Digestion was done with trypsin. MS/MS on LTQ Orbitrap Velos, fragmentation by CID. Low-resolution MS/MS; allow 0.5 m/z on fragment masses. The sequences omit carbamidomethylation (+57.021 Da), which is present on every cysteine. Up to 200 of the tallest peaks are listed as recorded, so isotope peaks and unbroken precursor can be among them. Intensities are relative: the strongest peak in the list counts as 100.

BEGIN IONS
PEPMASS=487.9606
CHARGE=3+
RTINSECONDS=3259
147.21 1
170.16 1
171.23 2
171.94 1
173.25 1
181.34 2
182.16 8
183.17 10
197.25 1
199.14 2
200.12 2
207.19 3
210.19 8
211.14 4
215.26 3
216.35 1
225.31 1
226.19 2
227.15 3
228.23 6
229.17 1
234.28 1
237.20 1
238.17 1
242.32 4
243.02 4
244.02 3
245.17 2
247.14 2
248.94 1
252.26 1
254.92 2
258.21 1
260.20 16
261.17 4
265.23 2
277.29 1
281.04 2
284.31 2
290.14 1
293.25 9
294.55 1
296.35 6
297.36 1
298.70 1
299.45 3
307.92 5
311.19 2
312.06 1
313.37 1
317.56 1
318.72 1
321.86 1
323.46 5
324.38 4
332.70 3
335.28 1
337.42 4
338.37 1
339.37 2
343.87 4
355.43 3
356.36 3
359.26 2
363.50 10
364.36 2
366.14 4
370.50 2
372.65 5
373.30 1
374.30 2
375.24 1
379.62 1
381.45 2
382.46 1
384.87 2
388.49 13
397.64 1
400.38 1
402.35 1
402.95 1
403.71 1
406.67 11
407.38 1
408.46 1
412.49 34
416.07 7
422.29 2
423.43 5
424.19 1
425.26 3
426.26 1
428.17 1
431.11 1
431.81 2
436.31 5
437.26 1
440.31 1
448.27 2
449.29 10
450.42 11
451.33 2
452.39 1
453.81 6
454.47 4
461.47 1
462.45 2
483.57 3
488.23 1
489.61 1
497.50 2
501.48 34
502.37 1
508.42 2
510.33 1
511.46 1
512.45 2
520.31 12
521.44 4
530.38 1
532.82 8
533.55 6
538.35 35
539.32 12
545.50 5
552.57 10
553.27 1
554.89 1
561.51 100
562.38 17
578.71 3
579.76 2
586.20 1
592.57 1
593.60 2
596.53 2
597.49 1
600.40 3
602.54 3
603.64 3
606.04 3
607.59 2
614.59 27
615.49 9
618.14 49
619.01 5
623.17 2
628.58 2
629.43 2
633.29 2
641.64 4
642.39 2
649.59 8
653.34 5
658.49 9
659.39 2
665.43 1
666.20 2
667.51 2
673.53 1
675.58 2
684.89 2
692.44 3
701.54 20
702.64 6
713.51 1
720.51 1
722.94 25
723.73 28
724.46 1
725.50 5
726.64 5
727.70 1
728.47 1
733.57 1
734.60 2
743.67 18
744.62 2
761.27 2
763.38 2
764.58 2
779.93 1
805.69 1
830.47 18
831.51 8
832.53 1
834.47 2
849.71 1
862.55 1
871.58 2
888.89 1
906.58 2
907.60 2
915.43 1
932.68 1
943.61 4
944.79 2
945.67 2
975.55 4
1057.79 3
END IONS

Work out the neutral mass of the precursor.
From (m/z − 1.00728) × 3 we get 1460.860 Da.

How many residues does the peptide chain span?
Number of residues: 13.

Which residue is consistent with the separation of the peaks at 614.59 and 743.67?
It works out to 129.08, which fits glutamate (E) (residue mass 129.04).

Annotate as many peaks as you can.
b2 (228.23) | y2 (260.20) | y6-H2O 2+ (363.50) | y3 (388.49) | y11 3+ (412.49) | y4 (501.48) | y4 isotope (502.37) | y9 2+ (532.82) | y10-H2O 2+ (552.57) | y10 2+ (561.51) | y5 (614.59) | y5 isotope (615.49) | y11 2+ (618.14) | b12 2+ or y12-H2O 2+ (658.49) | b7-H2O (701.54) | b7-H2O isotope (702.64) | y6 (743.67) | y6 isotope (744.62) | b8-H2O (830.47) | b8-H2O isotope (831.51)

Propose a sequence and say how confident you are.
QVIGSAYEIIKLK
Probability correct: 0.99